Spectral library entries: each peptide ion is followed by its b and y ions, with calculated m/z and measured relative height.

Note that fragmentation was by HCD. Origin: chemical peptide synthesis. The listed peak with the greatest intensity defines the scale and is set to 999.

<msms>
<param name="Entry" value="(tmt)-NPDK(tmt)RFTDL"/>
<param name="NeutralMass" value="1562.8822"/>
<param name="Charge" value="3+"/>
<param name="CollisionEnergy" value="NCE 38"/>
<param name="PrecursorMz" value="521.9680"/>
<peaks>
  <peak mz="132.10" intensity="40" assignment="y(1)"/>
  <peak mz="247.13" intensity="60" assignment="y(2)"/>
  <peak mz="344.21" intensity="310" assignment="b(1)"/>
  <peak mz="348.18" intensity="10" assignment="y(3)"/>
  <peak mz="441.27" intensity="20" assignment="b(2)"/>
  <peak mz="457.28" intensity="110" assignment="b(4)++"/>
  <peak mz="504.81" intensity="999" assignment="y(6)++"/>
  <peak mz="556.29" intensity="739" assignment="b(3)"/>
  <peak mz="610.85" intensity="100" assignment="y(8)++"/>
</peaks>
</msms>

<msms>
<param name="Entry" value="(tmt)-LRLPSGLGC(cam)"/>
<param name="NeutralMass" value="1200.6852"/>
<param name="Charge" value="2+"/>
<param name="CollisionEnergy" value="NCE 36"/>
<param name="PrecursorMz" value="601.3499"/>
<peaks>
  <peak mz="179.05" intensity="699" assignment="y(1)"/>
  <peak mz="236.07" intensity="999" assignment="y(2)"/>
  <peak mz="343.25" intensity="130" assignment="b(1)"/>
  <peak mz="398.77" intensity="140" assignment="b(5)++"/>
  <peak mz="427.28" intensity="330" assignment="b(6)++"/>
  <peak mz="483.82" intensity="290" assignment="b(7)++"/>
  <peak mz="499.36" intensity="170" assignment="b(2)"/>
  <peak mz="512.33" intensity="330" assignment="b(8)++"/>
  <peak mz="590.26" intensity="230" assignment="y(6)"/>
  <peak mz="853.55" intensity="290" assignment="b(6)"/>
  <peak mz="859.45" intensity="130" assignment="y(8)"/>
  <peak mz="966.63" intensity="160" assignment="b(7)"/>
  <peak mz="1023.65" intensity="200" assignment="b(8)"/>
</peaks>
</msms>

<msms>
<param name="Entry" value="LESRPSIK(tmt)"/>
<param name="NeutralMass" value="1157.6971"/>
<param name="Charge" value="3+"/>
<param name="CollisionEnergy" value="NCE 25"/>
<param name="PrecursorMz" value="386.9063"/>
<peaks>
  <peak mz="243.13" intensity="60" assignment="b(2)"/>
  <peak mz="337.23" intensity="20" assignment="y(4)++"/>
  <peak mz="376.28" intensity="90" assignment="y(1)"/>
  <peak mz="415.28" intensity="10" assignment="y(5)++"/>
  <peak mz="458.79" intensity="959" assignment="y(6)++"/>
  <peak mz="489.36" intensity="10" assignment="y(2)"/>
  <peak mz="523.31" intensity="999" assignment="y(7)++"/>
  <peak mz="576.39" intensity="10" assignment="y(3)"/>
  <peak mz="670.35" intensity="20" assignment="b(6)"/>
  <peak mz="673.44" intensity="60" assignment="y(4)"/>
</peaks>
</msms>

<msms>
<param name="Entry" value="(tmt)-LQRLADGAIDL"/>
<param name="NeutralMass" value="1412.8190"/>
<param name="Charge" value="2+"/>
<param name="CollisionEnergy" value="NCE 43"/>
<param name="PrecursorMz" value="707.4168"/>
<peaks>
  <peak mz="132.10" intensity="250" assignment="y(1)"/>
  <peak mz="247.13" intensity="210" assignment="y(2)"/>
  <peak mz="343.25" intensity="559" assignment="b(1)"/>
  <peak mz="406.27" intensity="150" assignment="b(5)++"/>
  <peak mz="463.78" intensity="999" assignment="b(6)++"/>
  <peak mz="471.31" intensity="160" assignment="b(2)"/>
  <peak mz="492.30" intensity="390" assignment="b(7)++"/>
  <peak mz="527.81" intensity="310" assignment="b(8)++"/>
  <peak mz="584.36" intensity="130" assignment="b(9)++"/>
  <peak mz="627.41" intensity="60" assignment="b(3)"/>
  <peak mz="641.87" intensity="220" assignment="b(10)++"/>
  <peak mz="926.56" intensity="250" assignment="b(6)"/>
  <peak mz="983.58" intensity="170" assignment="b(7)"/>
  <peak mz="1054.62" intensity="150" assignment="b(8)"/>
</peaks>
</msms>

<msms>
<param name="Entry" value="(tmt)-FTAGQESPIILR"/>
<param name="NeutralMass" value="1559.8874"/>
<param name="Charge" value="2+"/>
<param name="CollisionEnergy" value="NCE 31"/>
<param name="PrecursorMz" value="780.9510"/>
<peaks>
  <peak mz="175.12" intensity="749" assignment="y(1)"/>
  <peak mz="377.24" intensity="500" assignment="b(1)"/>
  <peak mz="478.29" intensity="250" assignment="b(2)"/>
  <peak mz="549.32" intensity="250" assignment="b(3)"/>
  <peak mz="698.46" intensity="749" assignment="y(6)"/>
  <peak mz="734.40" intensity="250" assignment="b(5)"/>
  <peak mz="863.45" intensity="500" assignment="b(6)"/>
  <peak mz="950.48" intensity="500" assignment="b(7)"/>
  <peak mz="1012.58" intensity="500" assignment="y(9)"/>
  <peak mz="1083.62" intensity="500" assignment="y(10)"/>
  <peak mz="1160.61" intensity="500" assignment="b(9)"/>
  <peak mz="1184.66" intensity="999" assignment="y(11)"/>
  <peak mz="1273.70" intensity="250" assignment="b(10)"/>
  <peak mz="1386.78" intensity="500" assignment="b(11)"/>
</peaks>
</msms>

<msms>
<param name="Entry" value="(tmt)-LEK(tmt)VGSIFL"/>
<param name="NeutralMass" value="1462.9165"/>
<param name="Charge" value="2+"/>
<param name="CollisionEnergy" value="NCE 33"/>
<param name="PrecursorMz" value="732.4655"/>
<peaks>
  <peak mz="279.17" intensity="140" assignment="y(2)"/>
  <peak mz="343.25" intensity="90" assignment="b(1)"/>
  <peak mz="392.25" intensity="20" assignment="y(3)"/>
  <peak mz="464.82" intensity="170" assignment="b(4)++"/>
  <peak mz="472.30" intensity="110" assignment="b(2)"/>
  <peak mz="493.33" intensity="100" assignment="b(5)++"/>
  <peak mz="536.84" intensity="609" assignment="b(6)++"/>
  <peak mz="593.38" intensity="999" assignment="b(7)++"/>
  <peak mz="666.92" intensity="849" assignment="b(8)++"/>
  <peak mz="829.55" intensity="30" assignment="b(3)"/>
  <peak mz="928.62" intensity="20" assignment="b(4)"/>
  <peak mz="992.63" intensity="50" assignment="y(7)"/>
  <peak mz="1072.68" intensity="40" assignment="b(6)"/>
  <peak mz="1121.68" intensity="70" assignment="y(8)"/>
  <peak mz="1185.76" intensity="30" assignment="b(7)"/>
</peaks>
</msms>

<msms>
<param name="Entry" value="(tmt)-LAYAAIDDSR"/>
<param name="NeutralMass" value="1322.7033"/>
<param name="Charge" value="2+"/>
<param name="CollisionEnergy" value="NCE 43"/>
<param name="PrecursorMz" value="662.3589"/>
<peaks>
  <peak mz="175.12" intensity="180" assignment="y(1)"/>
  <peak mz="262.15" intensity="999" assignment="y(2)"/>
  <peak mz="343.25" intensity="230" assignment="b(1)"/>
  <peak mz="377.18" intensity="220" assignment="y(3)"/>
  <peak mz="414.29" intensity="220" assignment="b(2)"/>
  <peak mz="492.20" intensity="20" assignment="y(4)"/>
  <peak mz="577.35" intensity="140" assignment="b(3)"/>
  <peak mz="605.29" intensity="10" assignment="y(5)"/>
  <peak mz="648.39" intensity="150" assignment="b(4)"/>
  <peak mz="676.33" intensity="10" assignment="y(6)"/>
  <peak mz="719.43" intensity="110" assignment="b(5)"/>
  <peak mz="747.36" intensity="20" assignment="y(7)"/>
  <peak mz="832.51" intensity="10" assignment="b(6)"/>
  <peak mz="910.43" intensity="20" assignment="y(8)"/>
  <peak mz="947.54" intensity="20" assignment="b(7)"/>
  <peak mz="981.46" intensity="30" assignment="y(9)"/>
  <peak mz="1062.57" intensity="20" assignment="b(8)"/>
</peaks>
</msms>

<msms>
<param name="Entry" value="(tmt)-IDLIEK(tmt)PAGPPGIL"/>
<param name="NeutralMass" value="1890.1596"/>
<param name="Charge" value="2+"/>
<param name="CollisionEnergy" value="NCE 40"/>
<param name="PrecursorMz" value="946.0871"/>
<peaks>
  <peak mz="245.19" intensity="60" assignment="y(2)"/>
  <peak mz="302.21" intensity="20" assignment="y(3)"/>
  <peak mz="343.25" intensity="260" assignment="b(1)"/>
  <peak mz="399.26" intensity="160" assignment="y(4)"/>
  <peak mz="458.28" intensity="999" assignment="b(2)"/>
  <peak mz="496.31" intensity="490" assignment="y(5)"/>
  <peak mz="553.33" intensity="40" assignment="y(6)"/>
  <peak mz="571.37" intensity="490" assignment="b(3)"/>
  <peak mz="634.40" intensity="70" assignment="b(7)++"/>
  <peak mz="669.92" intensity="260" assignment="b(8)++"/>
  <peak mz="684.45" intensity="380" assignment="b(4)"/>
  <peak mz="698.43" intensity="470" assignment="b(9)++"/>
  <peak mz="721.42" intensity="70" assignment="y(8)"/>
  <peak mz="746.96" intensity="90" assignment="b(10)++"/>
  <peak mz="813.49" intensity="360" assignment="b(5)"/>
  <peak mz="824.00" intensity="110" assignment="b(12)++"/>
  <peak mz="1078.68" intensity="30" assignment="y(9)"/>
  <peak mz="1170.75" intensity="80" assignment="b(6)"/>
  <peak mz="1338.84" intensity="30" assignment="b(8)"/>
</peaks>
</msms>

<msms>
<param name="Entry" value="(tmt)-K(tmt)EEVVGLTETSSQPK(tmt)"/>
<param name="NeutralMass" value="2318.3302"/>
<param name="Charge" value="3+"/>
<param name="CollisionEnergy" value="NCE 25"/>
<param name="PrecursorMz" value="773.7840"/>
<peaks>
  <peak mz="376.28" intensity="45" assignment="y(1)"/>
  <peak mz="423.26" intensity="45" assignment="b(3)++"/>
  <peak mz="472.79" intensity="91" assignment="b(4)++"/>
  <peak mz="473.33" intensity="863" assignment="y(2)"/>
  <peak mz="522.33" intensity="182" assignment="b(5)++"/>
  <peak mz="550.84" intensity="136" assignment="b(6)++"/>
  <peak mz="601.39" intensity="91" assignment="y(3)"/>
  <peak mz="607.38" intensity="272" assignment="b(7)++"/>
  <peak mz="657.91" intensity="227" assignment="b(8)++"/>
  <peak mz="688.42" intensity="182" assignment="y(4)"/>
  <peak mz="722.43" intensity="409" assignment="b(9)++"/>
  <peak mz="772.95" intensity="999" assignment="b(10)++"/>
  <peak mz="775.45" intensity="182" assignment="y(5)"/>
  <peak mz="816.47" intensity="227" assignment="b(11)++"/>
  <peak mz="859.98" intensity="136" assignment="b(12)++"/>
  <peak mz="876.50" intensity="136" assignment="y(6)"/>
  <peak mz="924.01" intensity="545" assignment="b(13)++"/>
  <peak mz="1005.54" intensity="45" assignment="y(7)"/>
  <peak mz="1106.59" intensity="91" assignment="y(8)"/>
</peaks>
</msms>

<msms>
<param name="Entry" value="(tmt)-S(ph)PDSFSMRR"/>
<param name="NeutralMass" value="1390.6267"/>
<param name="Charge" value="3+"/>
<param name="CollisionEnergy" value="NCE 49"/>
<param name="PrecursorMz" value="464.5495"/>
<peaks>
  <peak mz="166.11" intensity="20" assignment="y(2)++"/>
  <peak mz="175.12" intensity="999" assignment="y(1)"/>
  <peak mz="231.63" intensity="40" assignment="y(3)++"/>
  <peak mz="275.15" intensity="50" assignment="y(4)++"/>
  <peak mz="348.68" intensity="40" assignment="y(5)++"/>
  <peak mz="392.20" intensity="330" assignment="y(6)++"/>
  <peak mz="397.17" intensity="150" assignment="b(1)"/>
  <peak mz="449.71" intensity="30" assignment="y(7)++"/>
  <peak mz="462.26" intensity="40" assignment="y(3)"/>
  <peak mz="498.24" intensity="50" assignment="y(8)++"/>
  <peak mz="549.29" intensity="60" assignment="y(4)"/>
  <peak mz="609.26" intensity="80" assignment="b(8)++"/>
  <peak mz="783.39" intensity="20" assignment="y(6)"/>
</peaks>
</msms>

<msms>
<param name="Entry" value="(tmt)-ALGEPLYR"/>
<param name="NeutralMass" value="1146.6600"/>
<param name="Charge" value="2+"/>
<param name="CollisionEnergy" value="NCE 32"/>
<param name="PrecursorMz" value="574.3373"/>
<peaks>
  <peak mz="175.12" intensity="599" assignment="y(1)"/>
  <peak mz="301.21" intensity="210" assignment="b(1)"/>
  <peak mz="338.18" intensity="40" assignment="y(2)"/>
  <peak mz="414.29" intensity="140" assignment="b(2)"/>
  <peak mz="471.31" intensity="100" assignment="b(3)"/>
  <peak mz="548.32" intensity="729" assignment="y(4)"/>
  <peak mz="600.36" intensity="999" assignment="b(4)"/>
  <peak mz="697.41" intensity="60" assignment="b(5)"/>
  <peak mz="734.38" intensity="120" assignment="y(6)"/>
  <peak mz="810.49" intensity="320" assignment="b(6)"/>
  <peak mz="847.47" intensity="140" assignment="y(7)"/>
  <peak mz="973.56" intensity="150" assignment="b(7)"/>
</peaks>
</msms>